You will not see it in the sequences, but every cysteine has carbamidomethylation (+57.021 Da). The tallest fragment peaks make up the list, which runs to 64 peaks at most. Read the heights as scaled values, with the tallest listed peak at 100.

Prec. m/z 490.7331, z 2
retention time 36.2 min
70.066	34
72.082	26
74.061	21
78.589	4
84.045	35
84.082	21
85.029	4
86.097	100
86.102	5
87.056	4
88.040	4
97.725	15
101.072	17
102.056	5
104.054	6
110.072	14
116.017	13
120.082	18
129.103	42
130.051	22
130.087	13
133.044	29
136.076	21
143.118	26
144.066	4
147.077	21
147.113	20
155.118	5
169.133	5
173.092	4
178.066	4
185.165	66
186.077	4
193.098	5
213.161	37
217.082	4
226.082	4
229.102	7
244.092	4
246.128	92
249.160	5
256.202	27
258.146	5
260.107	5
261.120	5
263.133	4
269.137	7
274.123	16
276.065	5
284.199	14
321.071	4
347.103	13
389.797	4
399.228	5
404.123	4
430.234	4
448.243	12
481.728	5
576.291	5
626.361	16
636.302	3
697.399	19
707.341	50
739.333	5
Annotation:
ion	m/z
imm L/I	86.097
a2	246.128
y6	707.341
y1-H2O	129.103
imm E-H2O	84.045
a1	133.044
imm K-NH3	84.082
imm T	74.061
y1	147.113
imm Q	101.072
b2	274.123
y1-NH3	130.087
y4	448.243
imm M	104.054
imm E	102.056
y2-H2O	258.146
parent-H2O^2	481.728
y4-H2O	430.234
First choice: CIMQTAEK
Posterior probability: 0.65
Other candidates: anything else [0.35]
Neutral mass: 979.452 Da

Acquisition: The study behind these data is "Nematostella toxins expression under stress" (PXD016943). Species: Nematostella vectensis. The sample: material: whole polyps (3 females pooled); strain: North Carolina population; treatment: control (20 °C, normal conditions). Peptides were produced with trypsin as the protease. MS2 spectra: HCD, acquired on Q Exactive.